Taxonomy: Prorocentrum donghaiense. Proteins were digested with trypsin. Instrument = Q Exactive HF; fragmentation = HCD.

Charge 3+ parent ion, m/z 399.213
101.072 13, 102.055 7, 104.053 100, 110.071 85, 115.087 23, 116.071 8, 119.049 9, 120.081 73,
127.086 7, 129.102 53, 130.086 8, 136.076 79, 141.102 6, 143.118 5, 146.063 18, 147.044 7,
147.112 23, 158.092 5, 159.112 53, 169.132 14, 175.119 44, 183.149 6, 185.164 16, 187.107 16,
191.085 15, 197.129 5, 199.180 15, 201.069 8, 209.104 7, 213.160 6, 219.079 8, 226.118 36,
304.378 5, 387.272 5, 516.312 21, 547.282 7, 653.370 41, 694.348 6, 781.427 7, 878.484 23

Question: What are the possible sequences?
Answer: MSVPQHEVIR 0.99

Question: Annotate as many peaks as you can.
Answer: imm. Q = 101.072 | imm. E = 102.055 | imm. M = 104.053 | imm. H = 110.071 | y1-NH3+ = 158.092 | internal SV-CO = 159.112 | internal VP-CO = 169.132 | y1+ = 175.119 | internal VI-CO = 185.164 | internal SV = 187.107 | a2+ = 191.085 | internal VP = 197.129 | b2-H2O+ = 201.069 | internal VI = 213.160 | b2+ = 219.079 | internal PQ = 226.118 | y3+ = 387.272 | y4+ = 516.312 | y5+ = 653.370 | y6+ = 781.427 | y7+ = 878.484

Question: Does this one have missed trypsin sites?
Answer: No.

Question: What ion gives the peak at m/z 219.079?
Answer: m/z 219.079 is b2+: the first 2 residues (MS), charge 1+.

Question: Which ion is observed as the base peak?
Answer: The ion imm. M accounts for m/z 104.053: the immonium ion of methionine.